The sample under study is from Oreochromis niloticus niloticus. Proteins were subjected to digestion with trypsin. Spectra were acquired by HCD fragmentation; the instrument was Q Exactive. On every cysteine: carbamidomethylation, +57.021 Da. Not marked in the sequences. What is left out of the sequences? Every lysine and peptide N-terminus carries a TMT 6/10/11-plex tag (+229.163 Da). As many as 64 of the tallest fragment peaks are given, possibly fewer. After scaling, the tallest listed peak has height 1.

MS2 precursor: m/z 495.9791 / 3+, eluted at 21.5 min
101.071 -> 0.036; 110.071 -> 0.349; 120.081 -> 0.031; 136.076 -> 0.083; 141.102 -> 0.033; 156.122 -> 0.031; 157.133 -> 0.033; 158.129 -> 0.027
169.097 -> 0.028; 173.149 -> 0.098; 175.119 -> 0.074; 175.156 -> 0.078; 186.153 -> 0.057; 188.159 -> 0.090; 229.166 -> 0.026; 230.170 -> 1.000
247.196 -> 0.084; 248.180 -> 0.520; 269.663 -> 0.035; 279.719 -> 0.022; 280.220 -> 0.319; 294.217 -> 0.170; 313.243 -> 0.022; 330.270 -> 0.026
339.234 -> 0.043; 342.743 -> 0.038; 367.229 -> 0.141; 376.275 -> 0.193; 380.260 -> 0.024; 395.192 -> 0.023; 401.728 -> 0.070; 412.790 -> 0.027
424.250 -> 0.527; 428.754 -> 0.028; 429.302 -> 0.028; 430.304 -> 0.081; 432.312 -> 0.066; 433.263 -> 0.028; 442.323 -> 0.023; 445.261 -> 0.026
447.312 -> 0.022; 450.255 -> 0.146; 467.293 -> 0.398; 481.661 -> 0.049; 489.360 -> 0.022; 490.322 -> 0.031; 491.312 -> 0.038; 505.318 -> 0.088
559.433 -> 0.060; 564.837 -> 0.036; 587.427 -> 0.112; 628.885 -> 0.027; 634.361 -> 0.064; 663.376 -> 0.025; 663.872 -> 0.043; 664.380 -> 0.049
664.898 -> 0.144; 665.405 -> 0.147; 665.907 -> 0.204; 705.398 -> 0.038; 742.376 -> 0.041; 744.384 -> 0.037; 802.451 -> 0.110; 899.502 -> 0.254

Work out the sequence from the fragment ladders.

The precursor sits at m/z 495.9791 with charge 3+, so the neutral mass is 1484.915 Da.

y series, C-terminal end first, starting from the mass of water plus a proton (19.018):
y1 376.275: +357.257 = K(+229.16)
y2 505.318: +129.043 = E
y3 634.361: +129.043 = E
y4 705.398: +71.037 = A
y5 802.451: +97.053 = P
y6 899.502: +97.051 = P
Interval from the last y ion to the full peptide (MH+): 586.42 = K(+229.16) with the terminal +229.16

With a calculated mass of 1484.917 Da, KPPAEEK is the matched peptide.

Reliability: 99%
Peak annotations: tag ion (230.170), b1^2+ (294.217), b2^2+ (342.743), y1 (376.275), int. PPAE (395.192), y5^2+ (401.728), y6^2+ (450.255), b5^2+ (491.312), y2 (505.318), a1 (559.433), b1 (587.427), y3 (634.361), y4 (705.398), y5 (802.451), y6 (899.502)